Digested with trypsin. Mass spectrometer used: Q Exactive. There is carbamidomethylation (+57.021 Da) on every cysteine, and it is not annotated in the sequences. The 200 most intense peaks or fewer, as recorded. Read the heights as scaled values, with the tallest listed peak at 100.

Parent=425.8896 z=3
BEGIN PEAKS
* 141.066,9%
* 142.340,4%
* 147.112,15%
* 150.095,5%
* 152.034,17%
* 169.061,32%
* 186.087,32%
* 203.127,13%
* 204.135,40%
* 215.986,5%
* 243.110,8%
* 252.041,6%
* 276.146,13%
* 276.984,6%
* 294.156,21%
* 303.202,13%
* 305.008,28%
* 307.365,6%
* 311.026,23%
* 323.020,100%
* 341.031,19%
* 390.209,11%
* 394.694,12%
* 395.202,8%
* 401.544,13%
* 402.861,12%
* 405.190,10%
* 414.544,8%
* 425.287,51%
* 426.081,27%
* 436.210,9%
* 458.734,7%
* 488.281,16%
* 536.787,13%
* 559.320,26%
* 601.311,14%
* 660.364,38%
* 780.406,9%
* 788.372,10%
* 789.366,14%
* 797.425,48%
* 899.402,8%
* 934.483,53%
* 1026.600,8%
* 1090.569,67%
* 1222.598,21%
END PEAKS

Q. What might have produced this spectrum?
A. GQGVHHTAGQVGK (high)

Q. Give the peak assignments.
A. {"147.112": "y1", "204.135": "y2", "303.202": "y3", "488.281": "y5", "559.320": "y6", "660.364": "y7", "797.425": "y8", "934.483": "y9", "1090.569": "y11", "186.087": "b2", "243.110": "b3", "788.372": "b8", "394.694": "b8²⁺", "780.406": "y8-NH3", "390.209": "y8-H2O²⁺", "458.734": "y9-H2O²⁺", "536.787": "y11-H2O²⁺", "601.311": "y12-NH3²⁺", "169.061": "b2-NH3", "294.156": "int GVH"}

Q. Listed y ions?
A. y1, y2, y3, y5, y6, y7, y8, y9 and y11.

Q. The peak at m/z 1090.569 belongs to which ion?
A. The identity of the m/z 1090.569 peak is y11: the last 11 residues (GVHHTAGQVGK), charge 1+.

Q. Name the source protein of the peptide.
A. Suprabasin (SBSN, Q6UWP8), residues 279 to 291.